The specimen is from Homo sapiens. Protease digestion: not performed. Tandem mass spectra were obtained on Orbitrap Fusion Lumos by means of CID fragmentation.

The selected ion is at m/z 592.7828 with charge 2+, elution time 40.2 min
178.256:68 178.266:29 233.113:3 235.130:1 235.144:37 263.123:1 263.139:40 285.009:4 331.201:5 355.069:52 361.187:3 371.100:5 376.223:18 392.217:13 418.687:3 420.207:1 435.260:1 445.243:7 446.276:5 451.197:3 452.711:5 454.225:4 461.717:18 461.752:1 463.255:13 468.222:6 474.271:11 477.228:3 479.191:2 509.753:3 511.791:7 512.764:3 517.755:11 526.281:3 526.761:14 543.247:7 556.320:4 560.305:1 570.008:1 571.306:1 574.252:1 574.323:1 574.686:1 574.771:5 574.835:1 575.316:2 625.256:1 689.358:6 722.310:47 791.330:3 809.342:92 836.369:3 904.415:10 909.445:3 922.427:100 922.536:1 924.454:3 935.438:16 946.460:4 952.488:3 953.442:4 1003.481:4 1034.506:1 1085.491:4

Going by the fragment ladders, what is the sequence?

Given a precursor m/z of 592.7828 and a charge of 2+, the neutral mass equals 1183.551 Da.

y series, C-terminal end first, starting from the mass of water plus a proton (19.018):
y 625.256: +606.238 = a gap that this step does not resolve
y 722.310: +97.054 = P
y 809.342: +87.032 = S
y 922.427: +113.085 = L/I
y 1085.491: +163.064 = Y
End of the y ladder to MH+: 99.07 = V

b ladder from the N-terminus, baseline proton = 1.007:
b2 263.139: +262.132 = a gap that could be V + Y
b3 376.223: +113.084 = L/I
b4 463.255: +87.032 = S
b5 560.305: +97.050 = P
b 946.460: +386.155 = a gap that this step does not resolve
b 1003.481: +57.021 = G
MH+ less water exceeds the last b ion by 163.07, corresponding to Y

These steps get as far as VYLSP<gap 386.155>GY, leaving the gaps open. L = Leu or Ile.

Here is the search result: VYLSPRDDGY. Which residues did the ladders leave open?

386.155 Da is RDD, whose residues add up to 386.155.
The peptide's calculated mass is 1183.551 Da.

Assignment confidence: high, 99%
Assigned peaks: [(922.427, "y8"), (809.342, "y7"), (722.310, "y6"), (263.139, "b2"), (235.144, "a2"), (461.717, "y8++"), (376.223, "b3"), (463.255, "b4"), (904.415, "y8-H2O"), (543.247, "y9++"), (445.243, "b4-H2O"), (452.711, "y8-H2O++"), (1085.491, "y9"), (946.460, "b8"), (1003.481, "b9"), (791.330, "y7-H2O"), (435.260, "a4"), (625.256, "y5"), (560.305, "b5")]